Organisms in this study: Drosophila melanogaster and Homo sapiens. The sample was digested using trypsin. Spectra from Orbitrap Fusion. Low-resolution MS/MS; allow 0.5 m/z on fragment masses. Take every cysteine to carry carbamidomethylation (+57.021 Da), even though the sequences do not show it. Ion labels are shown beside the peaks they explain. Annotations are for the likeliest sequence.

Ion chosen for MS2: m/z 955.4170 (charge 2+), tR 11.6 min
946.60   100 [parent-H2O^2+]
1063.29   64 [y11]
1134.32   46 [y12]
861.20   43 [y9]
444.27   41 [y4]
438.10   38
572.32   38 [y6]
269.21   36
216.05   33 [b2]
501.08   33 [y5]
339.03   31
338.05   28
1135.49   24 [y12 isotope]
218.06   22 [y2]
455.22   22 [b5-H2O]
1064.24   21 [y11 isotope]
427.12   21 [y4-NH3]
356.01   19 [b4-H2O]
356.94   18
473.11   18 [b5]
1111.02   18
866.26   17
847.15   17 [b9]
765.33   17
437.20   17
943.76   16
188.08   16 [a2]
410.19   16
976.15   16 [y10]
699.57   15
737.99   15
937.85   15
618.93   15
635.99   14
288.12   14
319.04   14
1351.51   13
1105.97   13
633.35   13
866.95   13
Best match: QSASVSSEASDSSDAGPEAK (prob. 0.99)
Modified residues: none; Monoisotopic mass: 1908.8185 Da; Precursor mass error: +0.5 ppm; Intensity explained: 59%; Backbone bonds with an ion: 10 of 19